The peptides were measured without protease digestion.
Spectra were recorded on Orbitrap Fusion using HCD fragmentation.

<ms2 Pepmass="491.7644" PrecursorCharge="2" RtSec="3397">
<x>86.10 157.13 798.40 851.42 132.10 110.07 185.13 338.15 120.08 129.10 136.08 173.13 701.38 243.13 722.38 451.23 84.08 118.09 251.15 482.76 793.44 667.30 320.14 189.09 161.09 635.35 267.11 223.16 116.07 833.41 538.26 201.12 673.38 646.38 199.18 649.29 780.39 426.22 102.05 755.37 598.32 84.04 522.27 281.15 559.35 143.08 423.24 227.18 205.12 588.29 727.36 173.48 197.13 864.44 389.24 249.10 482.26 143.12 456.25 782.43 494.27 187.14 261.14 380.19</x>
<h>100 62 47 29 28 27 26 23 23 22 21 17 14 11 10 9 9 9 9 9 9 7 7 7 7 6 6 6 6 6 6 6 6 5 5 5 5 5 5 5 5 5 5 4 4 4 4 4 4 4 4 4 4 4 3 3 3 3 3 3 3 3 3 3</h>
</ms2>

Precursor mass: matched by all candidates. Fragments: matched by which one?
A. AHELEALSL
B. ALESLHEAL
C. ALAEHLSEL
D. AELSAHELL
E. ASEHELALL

The peptide is ALAEHLSEL (C).

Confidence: high
Peak labels: 132.10 is y1 | 261.14 is y2 | 598.32 is y5 | 727.36 is y6 | 798.40 is y7 | 456.25 is y8++ | 185.13 is b2 | 522.27 is b5 | 635.35 is b6 | 722.38 is b7 | 851.42 is b8 | 426.22 is b8++ | 243.13 is y2-H2O | 780.39 is y7-H2O | 833.41 is b8-H2O | 157.13 is a2 | 494.27 is a5 | 482.76 is prec-H2O++ | 173.13 is LS-CO internal | 201.12 is LS internal | 223.16 is HL-CO internal | 249.10 is EH-H2O internal | 251.15 is HL internal | 267.11 is EH internal | 320.14 is AEH-H2O internal | 338.15 is AEH internal | 380.19 is EHL internal | 451.23 is LAEH internal | 84.04 is imm(E-H2O) | 86.10 is imm(L/I) | 102.05 is imm(E) | 110.07 is imm(H)
Probable second peptide in the scan: STFSGIKEL [z=2] - 189.09 is b2 | 389.24 is y3 | 559.35 is y5 | 646.38 is y6 | 793.44 is y7